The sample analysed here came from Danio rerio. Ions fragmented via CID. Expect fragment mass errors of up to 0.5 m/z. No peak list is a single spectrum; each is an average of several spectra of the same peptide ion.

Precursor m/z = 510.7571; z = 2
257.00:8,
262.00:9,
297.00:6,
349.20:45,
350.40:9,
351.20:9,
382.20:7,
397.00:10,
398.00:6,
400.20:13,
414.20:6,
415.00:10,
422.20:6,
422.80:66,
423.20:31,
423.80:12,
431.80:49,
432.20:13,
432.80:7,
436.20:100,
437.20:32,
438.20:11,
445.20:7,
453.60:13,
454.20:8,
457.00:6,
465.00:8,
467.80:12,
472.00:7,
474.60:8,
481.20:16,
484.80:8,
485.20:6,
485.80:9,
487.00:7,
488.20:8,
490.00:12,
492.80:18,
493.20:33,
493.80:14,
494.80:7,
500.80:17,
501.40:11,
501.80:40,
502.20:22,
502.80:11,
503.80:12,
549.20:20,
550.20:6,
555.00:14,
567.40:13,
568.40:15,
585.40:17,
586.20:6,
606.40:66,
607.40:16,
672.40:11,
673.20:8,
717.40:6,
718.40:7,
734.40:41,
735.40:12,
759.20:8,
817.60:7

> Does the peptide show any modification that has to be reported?
Negative.

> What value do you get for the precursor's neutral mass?
Multiplying (m/z − 1.00728) by 2 gives a neutral mass of 1019.500 Da.

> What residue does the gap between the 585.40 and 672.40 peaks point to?
The match is serine (S): gap 87.00, residue mass 87.03.

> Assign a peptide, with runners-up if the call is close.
{"SAQQGLSSSR": 0.99}

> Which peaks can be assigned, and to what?
y3 (349.20), y3 iso1 (350.40), y8++ (431.80), y4 (436.20), y4 iso1 (437.20), b5-H2O (454.20), prec-H2O++ (501.80), y5 (549.20), y5 iso1 (550.20), b6-H2O (567.40), b6 (585.40), y6 (606.40), y6 iso1 (607.40), b7 (672.40), y7-NH3 (717.40), y7 (734.40), y7 iso1 (735.40)

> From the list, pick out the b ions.
b6 and b7.

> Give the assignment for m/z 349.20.
m/z 349.20 represents y3, namely the last 3 residues (SSR), charge 1+.